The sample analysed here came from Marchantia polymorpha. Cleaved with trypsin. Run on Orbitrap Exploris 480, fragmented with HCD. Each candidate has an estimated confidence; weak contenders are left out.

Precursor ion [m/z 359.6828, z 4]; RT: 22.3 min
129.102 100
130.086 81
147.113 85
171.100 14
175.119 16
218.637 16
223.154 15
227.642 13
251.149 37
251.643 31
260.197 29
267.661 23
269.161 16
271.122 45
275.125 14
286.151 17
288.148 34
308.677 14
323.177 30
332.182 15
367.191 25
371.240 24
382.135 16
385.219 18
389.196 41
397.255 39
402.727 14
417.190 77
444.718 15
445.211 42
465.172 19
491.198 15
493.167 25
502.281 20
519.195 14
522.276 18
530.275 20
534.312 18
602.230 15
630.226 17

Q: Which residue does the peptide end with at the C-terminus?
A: Lysine, K.

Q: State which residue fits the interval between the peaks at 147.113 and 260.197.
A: Observed 113.084, residue mass 113.084, matched to leucine or isoleucine (L/I).

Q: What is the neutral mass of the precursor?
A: 1434.702 Da, from (m/z − 1.00728) × 4.

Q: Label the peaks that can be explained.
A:
147.11	y1
260.20	y2
397.26	y3
534.31	y4
267.66	y4^2
332.18	y5^2
288.15	b2
417.19	b3
530.28	b4
129.10	y1-H2O
130.09	y1-NH3
323.18	y5-H2O^2
444.72	y7-H2O^2
445.21	y7-NH3^2
271.12	b2-NH3
389.20	a3
502.28	a4
223.15	internal-HL-CO
251.15	internal-HL
275.13	internal-HH
286.15	internal-RE
382.14	internal-DEH
519.20	internal-DEHH

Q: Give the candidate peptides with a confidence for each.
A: MRELQDEHHLK
ID confidence: 99%

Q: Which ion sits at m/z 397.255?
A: The peak at m/z 397.255 is assigned to y3, which represents the last 3 residues (HLK), charge 1+.